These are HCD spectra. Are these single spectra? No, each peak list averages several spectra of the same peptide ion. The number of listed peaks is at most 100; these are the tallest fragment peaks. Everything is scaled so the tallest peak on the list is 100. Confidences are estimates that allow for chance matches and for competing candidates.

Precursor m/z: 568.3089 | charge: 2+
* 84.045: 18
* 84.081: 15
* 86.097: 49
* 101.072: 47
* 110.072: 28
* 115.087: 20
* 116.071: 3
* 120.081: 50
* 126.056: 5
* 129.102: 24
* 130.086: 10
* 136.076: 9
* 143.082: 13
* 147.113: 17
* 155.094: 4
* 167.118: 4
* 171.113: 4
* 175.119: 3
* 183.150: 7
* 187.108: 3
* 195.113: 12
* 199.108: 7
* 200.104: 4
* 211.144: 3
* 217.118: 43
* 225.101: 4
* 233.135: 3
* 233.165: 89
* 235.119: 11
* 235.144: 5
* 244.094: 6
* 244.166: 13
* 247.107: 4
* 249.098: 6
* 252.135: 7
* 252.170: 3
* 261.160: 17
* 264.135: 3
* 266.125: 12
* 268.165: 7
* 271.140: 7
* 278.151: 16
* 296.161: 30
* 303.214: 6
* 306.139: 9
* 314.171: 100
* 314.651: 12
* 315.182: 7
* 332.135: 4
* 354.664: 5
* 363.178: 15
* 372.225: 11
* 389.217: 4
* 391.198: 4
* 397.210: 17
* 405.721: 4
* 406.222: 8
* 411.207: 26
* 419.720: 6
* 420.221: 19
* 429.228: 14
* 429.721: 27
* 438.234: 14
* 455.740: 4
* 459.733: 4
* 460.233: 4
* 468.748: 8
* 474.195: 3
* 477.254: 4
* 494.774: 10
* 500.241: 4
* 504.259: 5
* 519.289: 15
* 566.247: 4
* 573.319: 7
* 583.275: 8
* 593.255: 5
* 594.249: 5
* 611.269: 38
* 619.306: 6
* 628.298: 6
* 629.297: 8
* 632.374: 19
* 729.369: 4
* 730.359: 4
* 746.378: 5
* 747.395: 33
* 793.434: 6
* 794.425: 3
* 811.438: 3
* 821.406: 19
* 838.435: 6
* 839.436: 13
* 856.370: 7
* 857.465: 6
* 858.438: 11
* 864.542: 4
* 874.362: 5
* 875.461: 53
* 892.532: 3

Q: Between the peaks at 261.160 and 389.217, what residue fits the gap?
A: The gap equals 128.057 and corresponds to glutamine (Q), which has a residue mass of 128.059.

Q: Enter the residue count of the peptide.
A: Peptide length = 9 residues.

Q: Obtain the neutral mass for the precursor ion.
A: The calculation (m/z − 1.00728) × 2 returns 1134.603 Da.

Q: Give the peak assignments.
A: 147.113 y1 +K, 303.214 y2 +R, 519.289 y4 +SE, 632.374 y5 +L, 747.395 y6 +D, 875.461 y7 +Q, 438.234 y7 2+, 494.774 y8 2+ +I, 261.160 b2 +FI, 389.217 b3 +Q, 129.102 y1-H2O, 130.086 y1-NH3, 858.438 y7-NH3, 429.228 y7-H2O 2+, 429.721 y7-NH3 2+, 233.165 a2, 84.045 imm. E-H2O, 84.081 imm. K-NH3, 86.097 imm. L/I, 101.072 imm. Q, 120.081 imm. F

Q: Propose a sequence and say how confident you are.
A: FIQDLSERK
Confidence: almost certain